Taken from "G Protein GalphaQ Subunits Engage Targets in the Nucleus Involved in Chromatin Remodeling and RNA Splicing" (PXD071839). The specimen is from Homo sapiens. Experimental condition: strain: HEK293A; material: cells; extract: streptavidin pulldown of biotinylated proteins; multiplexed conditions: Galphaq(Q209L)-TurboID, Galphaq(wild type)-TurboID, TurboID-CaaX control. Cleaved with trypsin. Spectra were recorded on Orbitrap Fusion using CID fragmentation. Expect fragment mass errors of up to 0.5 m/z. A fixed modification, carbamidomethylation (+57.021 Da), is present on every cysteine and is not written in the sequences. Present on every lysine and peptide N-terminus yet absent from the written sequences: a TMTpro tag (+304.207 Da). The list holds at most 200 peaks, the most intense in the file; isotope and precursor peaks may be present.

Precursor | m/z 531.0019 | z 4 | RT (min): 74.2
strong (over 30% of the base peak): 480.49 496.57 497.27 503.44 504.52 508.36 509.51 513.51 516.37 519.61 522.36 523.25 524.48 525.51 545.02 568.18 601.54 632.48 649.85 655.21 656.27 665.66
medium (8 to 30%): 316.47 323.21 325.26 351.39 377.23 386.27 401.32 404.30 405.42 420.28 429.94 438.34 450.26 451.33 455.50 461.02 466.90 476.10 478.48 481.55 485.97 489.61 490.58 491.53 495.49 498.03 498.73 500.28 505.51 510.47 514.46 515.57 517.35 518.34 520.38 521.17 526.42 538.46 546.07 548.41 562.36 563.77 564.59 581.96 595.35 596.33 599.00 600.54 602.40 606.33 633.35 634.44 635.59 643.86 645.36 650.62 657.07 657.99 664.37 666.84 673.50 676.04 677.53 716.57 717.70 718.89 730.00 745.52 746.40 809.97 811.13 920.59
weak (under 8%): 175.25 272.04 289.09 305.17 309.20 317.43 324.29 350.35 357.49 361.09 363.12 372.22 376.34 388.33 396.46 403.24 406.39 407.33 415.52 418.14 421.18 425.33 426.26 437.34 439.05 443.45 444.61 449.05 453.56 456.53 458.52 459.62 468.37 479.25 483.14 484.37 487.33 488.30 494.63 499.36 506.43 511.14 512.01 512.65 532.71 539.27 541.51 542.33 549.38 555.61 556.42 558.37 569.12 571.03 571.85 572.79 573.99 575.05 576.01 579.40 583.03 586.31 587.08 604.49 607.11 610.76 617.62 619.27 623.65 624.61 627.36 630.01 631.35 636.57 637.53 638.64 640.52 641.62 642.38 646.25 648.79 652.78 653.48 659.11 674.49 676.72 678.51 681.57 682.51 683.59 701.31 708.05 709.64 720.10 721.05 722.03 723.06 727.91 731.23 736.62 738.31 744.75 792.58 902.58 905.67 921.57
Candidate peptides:
  DLTHSDSESSLHMSDR	90%
Modified residues: only the fixed ones | Mass error: +0.9 ppm | Intensity explained: 13% | Source protein: Stromal interaction molecule 1 (STIM1, Q13586) | Protein positions: 515-530 | Species: Homo sapiens | Residues the ladder does not order: L2-T3, D6-E8, S9-L11, S14-D15
What each peak is:
m/z 377.23: y3
m/z 420.28: b1
m/z 421.18: b1+i
m/z 429.94: b5^2
m/z 466.90: y8^2
m/z 496.57: y13^3
m/z 508.36: y4
m/z 568.18: y15^3
m/z 595.35: b8^2
m/z 606.33: a3
m/z 632.48: y11^2
m/z 645.36: y5
m/z 646.25: y5+i
m/z 649.85: b15^3
m/z 676.04: y12^2